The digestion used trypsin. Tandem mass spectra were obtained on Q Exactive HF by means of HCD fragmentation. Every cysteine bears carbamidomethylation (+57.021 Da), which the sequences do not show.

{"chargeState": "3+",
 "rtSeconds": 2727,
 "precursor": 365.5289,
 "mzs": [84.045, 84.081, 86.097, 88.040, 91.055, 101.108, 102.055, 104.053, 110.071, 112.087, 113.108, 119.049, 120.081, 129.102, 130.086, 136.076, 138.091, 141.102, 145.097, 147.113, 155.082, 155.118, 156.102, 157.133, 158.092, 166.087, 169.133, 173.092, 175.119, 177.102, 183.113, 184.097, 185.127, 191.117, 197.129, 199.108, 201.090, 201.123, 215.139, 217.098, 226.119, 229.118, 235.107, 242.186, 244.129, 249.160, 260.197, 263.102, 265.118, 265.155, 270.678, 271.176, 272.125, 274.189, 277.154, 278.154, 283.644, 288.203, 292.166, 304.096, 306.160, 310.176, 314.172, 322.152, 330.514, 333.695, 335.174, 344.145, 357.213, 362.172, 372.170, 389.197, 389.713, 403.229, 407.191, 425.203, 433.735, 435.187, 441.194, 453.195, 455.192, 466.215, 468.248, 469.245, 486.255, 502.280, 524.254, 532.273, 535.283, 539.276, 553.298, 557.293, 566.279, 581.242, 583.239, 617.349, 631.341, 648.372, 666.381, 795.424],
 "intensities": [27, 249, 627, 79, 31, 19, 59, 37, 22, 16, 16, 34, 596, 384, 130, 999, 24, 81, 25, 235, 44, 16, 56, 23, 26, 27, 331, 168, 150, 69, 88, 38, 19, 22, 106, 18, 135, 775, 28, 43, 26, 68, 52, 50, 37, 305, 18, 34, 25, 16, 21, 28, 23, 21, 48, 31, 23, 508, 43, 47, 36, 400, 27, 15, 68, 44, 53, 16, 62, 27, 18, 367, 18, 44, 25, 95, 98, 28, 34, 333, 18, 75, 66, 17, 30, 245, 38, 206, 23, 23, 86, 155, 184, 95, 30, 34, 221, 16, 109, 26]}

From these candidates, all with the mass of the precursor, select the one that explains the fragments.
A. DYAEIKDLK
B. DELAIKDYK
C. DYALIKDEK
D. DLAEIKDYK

Final answer: D, DLAEIKDYK.

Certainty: 99%
Ion assignments: 147.113 y1; 310.176 y2; 425.203 y3; 553.298 y4; 277.154 y4++; 666.381 y5; 333.695 y5++; 795.424 y6; 433.735 y7++; 229.118 b2; 129.102 y1-H2O; 130.086 y1-NH3; 292.166 y2-H2O; 407.191 y3-H2O; 535.283 y4-H2O; 648.372 y5-H2O; 88.040 a1; 201.123 a2; 314.172 int. LAE; 357.213 int. IKD; 486.255 int. EIKD; 84.045 Imm-E-H2O; 84.081 Imm-K-NH3; 86.097 Imm-L/I; 101.108 Imm-K; 102.055 Imm-E; 136.076 Imm-Y